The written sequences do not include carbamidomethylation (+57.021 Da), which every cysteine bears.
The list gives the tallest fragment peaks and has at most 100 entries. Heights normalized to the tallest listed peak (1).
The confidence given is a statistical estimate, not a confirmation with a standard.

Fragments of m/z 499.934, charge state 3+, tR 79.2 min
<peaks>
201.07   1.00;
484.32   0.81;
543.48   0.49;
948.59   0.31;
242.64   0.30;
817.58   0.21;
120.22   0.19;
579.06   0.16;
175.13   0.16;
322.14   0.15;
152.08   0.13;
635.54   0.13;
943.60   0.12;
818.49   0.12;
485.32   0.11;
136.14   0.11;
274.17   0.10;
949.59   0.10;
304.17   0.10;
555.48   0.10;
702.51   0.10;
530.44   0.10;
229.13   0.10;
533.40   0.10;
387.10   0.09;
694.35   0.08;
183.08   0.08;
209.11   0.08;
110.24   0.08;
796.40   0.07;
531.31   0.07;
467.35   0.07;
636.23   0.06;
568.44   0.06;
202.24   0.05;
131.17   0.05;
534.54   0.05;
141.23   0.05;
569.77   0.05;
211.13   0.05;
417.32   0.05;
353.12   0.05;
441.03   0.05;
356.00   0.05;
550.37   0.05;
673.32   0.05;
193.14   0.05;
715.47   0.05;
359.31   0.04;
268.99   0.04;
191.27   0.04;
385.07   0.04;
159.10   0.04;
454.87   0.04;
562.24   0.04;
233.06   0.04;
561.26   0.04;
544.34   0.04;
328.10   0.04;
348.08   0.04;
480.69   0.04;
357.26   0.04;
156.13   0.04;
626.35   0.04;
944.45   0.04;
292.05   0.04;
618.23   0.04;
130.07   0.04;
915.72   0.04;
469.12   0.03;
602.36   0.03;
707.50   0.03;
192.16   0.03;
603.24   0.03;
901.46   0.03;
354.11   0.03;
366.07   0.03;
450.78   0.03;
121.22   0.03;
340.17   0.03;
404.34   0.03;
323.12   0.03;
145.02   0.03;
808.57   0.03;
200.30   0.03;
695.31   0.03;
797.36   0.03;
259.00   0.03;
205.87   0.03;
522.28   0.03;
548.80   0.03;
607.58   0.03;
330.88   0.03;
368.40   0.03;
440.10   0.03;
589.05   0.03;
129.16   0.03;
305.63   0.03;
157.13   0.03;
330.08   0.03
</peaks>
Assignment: DILAHMDFAPIVR
Estimated probability: 0.99
Molecular formula: C68H108N18O18S | Calculated mass: 1496.7810 Da | Explained intensity: 59% | Backbone bonds with an ion: 11 of 12 | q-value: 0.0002 | Order taken from the database: D1-I2
Peak annotations:
a2	201.07
y4	484.32
y9^2	543.48
y8	948.59
y4^2	242.64
y7	817.58
F immonium	120.22
y10^2	579.06
y1	175.13
y11^2	635.54
b8	943.60
y7 13C	818.49
y4 13C	485.32
y2	274.17
y8 13C	949.59
y5	555.48
y6	702.51
b2	229.13
y3	387.10
H immonium	110.24
b7	796.40
b5	550.37
b8 13C	944.45
b7 13C	797.36

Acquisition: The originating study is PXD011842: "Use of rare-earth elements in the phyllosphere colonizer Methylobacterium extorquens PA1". Sample organism: Methylorubrum extorquens PA1. Sample conditions: strain: PA1; material: bacterial cells. Digest: trypsin. MS/MS on Orbitrap Fusion, fragmentation by HCD. Fragment masses are of low resolution, good to about 0.5 m/z.